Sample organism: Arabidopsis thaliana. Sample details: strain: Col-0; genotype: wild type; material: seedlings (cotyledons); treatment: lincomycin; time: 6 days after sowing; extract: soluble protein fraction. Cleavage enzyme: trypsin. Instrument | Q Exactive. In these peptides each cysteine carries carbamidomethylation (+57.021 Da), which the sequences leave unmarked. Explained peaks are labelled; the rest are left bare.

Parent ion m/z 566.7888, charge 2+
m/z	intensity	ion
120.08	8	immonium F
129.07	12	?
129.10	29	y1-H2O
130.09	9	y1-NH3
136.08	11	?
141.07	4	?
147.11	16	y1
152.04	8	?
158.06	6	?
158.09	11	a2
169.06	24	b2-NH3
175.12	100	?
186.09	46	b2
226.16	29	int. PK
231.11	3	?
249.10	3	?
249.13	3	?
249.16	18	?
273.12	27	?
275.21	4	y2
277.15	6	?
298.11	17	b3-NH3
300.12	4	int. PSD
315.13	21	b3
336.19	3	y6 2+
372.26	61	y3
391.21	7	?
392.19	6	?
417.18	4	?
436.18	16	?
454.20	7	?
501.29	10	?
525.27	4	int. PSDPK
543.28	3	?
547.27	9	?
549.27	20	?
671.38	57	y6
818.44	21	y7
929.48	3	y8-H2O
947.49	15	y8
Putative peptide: GQEFPSDPKK
Chance of being right: 99%
Lower-ranked matches: none
Chemical formula: C50H77N13O17 | Error: +6.2 ppm | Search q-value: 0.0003 | Observed mass: 1131.563 Da | Stretches of unproven order: G1-Q2, P5-D7